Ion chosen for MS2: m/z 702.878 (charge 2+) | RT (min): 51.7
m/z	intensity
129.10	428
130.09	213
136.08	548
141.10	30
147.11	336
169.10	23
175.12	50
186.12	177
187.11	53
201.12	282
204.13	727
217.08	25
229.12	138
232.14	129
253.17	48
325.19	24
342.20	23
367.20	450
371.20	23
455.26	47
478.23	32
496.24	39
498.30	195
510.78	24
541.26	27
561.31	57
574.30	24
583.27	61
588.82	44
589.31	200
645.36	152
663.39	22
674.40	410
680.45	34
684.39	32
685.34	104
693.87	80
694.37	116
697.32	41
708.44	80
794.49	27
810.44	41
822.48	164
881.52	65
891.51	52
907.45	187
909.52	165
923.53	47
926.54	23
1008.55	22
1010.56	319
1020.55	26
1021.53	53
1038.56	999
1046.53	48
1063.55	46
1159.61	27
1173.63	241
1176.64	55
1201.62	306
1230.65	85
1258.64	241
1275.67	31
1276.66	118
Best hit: DILRPLNSEYGK 99%
Modifications: none; Chemical formula: C62H101N17O20; Bonds covered: 10 of 11; Neutral mass: 1403.741 Da; Termini: one end was not made by the enzyme; Order taken from the database: P5-L6
Identified fragments:
ion	m/z
y1-H2O	129.10
y1-NH3	130.09
imm(Y)	136.08
y1	147.11
y2-H2O	186.12
y2-NH3	187.11
a2	201.12
y2	204.13
internal-SE	217.08
b2	229.12
internal-PLN	325.19
b3	342.20
y3	367.20
b8++	455.26
y4-H2O	478.23
y4	496.24
b4	498.30
b9-H2O++	510.78
internal-PLNSE	541.26
y5	583.27
y10++	588.82
y11++	645.36
a6	680.45
parent-H2O++	693.87
parent-NH3++	694.37
y6	697.32
b6	708.44
a7	794.49
b7	822.48
a8	881.52
b8-H2O	891.51
y8	907.45
b8	909.52
a9	1010.56
b9-H2O	1020.55
b9-NH3	1021.53
b9	1038.56
y9-NH3	1046.53
y9	1063.55
y10-NH3	1159.61
a10	1173.63
y10	1176.64
b10	1201.62
a11	1230.65
b11	1258.64

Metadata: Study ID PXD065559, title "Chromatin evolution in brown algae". The sample: organism: Undaria pinnatifida; medium: Provasoli enriched seawater; extract: acid-extracted histones, in-gel trypsin digest; method: Orbitrap Astral, data-dependent acquisition. Cleaved with trypsin. Method used for fragmentation: HCD.